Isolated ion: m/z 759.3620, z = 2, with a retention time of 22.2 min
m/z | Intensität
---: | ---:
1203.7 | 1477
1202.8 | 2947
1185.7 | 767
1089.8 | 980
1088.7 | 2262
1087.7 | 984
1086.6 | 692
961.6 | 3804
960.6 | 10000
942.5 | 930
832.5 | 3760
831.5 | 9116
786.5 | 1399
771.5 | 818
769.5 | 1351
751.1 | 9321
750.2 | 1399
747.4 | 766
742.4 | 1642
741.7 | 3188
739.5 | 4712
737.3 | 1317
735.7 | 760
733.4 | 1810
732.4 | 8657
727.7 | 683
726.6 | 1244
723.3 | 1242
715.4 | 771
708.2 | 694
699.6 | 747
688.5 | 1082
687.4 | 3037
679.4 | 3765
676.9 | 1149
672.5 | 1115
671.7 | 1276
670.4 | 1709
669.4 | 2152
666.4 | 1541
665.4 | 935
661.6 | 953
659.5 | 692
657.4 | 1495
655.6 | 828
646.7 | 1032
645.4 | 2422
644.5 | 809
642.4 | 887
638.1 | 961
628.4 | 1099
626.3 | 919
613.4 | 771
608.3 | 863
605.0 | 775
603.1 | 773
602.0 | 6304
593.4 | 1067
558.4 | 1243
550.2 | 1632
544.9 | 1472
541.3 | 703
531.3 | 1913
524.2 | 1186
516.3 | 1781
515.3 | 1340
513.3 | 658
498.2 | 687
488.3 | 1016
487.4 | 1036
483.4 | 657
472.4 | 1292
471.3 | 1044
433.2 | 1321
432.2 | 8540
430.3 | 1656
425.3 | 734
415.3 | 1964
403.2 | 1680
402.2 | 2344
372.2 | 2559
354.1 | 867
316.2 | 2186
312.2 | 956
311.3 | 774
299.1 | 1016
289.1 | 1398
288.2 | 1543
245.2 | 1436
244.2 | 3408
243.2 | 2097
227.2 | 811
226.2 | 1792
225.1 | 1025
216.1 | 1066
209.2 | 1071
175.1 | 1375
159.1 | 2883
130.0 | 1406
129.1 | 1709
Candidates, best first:
1. WENKEVSNVPC[Carbamidomethyl]R 99%
Formula: C64H100N20O21S; Mass error: +0.1 ppm; Matched intensity: 48%; Protein match: Uncharacterized protein (TGME49_212270, S8ETY6); Location: 311-322; Measured neutral mass: 1516.709 Da; Order taken from the database: P10-C11
Annotation: y8 at 960.6, y7 at 831.5, y6 at 732.4, y3 at 432.2, y10²⁺ at 602.0, y8 13C at 961.6, y7 13C at 832.5, b5 at 687.4, y10 at 1202.8, y5 at 645.4, y9 at 1088.7, b2 at 316.2, b5-H2O at 669.4, y3-NH3 at 415.3, y4 at 531.3, y6 13C at 733.4, b3 at 430.3, a2 at 288.2, y11²⁺ at 666.4, y10 13C at 1203.7, y9²⁺ at 544.9, b6 at 786.5, y1 at 175.1, y3 13C at 433.2, b4 at 558.4, b5 13C at 688.5, y9 13C at 1089.8, y6-NH3 at 715.4, y10-NH3 at 1185.7, b4-NH3 at 541.3, a5 at 659.5, b9 at 1086.6, y4-H2O at 513.3

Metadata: The sample analysed here came from Toxoplasma gondii. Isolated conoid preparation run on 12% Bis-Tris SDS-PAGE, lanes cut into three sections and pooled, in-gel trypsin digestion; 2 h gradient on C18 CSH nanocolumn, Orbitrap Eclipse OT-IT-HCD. enzyme=trypsin. Acquired on Orbitrap Eclipse. The fragment scans are low resolution (about ±0.5 m/z).